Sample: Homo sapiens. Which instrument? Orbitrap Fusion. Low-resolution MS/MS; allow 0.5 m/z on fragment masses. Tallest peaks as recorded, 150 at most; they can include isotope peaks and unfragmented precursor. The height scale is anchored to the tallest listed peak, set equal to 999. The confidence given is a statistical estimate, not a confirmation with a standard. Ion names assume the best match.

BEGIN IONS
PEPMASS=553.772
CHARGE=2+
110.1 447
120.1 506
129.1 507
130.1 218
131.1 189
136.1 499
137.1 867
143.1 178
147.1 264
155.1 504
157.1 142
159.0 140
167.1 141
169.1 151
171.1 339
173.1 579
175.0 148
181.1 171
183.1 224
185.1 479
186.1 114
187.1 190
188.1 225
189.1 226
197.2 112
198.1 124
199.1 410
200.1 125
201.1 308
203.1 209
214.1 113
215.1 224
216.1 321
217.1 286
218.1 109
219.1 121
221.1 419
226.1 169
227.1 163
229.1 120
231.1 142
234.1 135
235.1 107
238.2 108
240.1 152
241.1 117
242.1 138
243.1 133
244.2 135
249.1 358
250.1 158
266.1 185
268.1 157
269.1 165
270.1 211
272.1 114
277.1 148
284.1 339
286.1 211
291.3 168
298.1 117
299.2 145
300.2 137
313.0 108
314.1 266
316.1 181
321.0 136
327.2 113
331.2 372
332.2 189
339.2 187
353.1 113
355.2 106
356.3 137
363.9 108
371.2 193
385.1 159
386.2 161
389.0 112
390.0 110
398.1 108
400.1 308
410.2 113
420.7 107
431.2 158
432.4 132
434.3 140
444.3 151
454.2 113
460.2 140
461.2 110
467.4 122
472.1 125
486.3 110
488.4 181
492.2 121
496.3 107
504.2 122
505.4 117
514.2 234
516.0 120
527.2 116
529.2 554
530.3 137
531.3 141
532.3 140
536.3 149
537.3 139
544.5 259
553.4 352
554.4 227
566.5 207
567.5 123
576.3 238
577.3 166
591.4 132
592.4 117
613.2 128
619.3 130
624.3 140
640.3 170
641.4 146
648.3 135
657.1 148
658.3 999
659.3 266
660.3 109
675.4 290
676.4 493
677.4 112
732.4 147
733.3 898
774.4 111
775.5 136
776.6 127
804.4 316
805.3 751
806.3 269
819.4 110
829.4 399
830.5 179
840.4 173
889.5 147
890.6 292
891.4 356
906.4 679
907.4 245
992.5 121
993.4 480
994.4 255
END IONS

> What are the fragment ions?
120.1 -> F immonium, 167.1 -> y1-H2O, 173.1 -> a2, 183.1 -> b2-H2O, 185.1 -> y1, 201.1 -> b2, 284.1 -> b3-H2O, 299.2 -> y2, 400.1 -> y3, 431.2 -> b4-H2O, 529.2 -> y4, 530.3 -> y4 isotope, 658.3 -> y5, 659.3 -> y5 isotope, 805.3 -> y6, 806.3 -> y6 isotope, 906.4 -> y7, 907.4 -> y7 isotope, 993.4 -> y8, 994.4 -> y8 isotope

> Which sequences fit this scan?
* LSTFEETNR[Label:13C(6)15N(4)] | 99%

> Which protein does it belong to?
Outer dense fiber protein 2 (ODF2, Q5BJF6), residues 260 to 268.

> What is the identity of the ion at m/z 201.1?
m/z 201.1 is identified as b2, representing the first 2 residues (LS), charge 1+.

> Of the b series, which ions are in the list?
b2.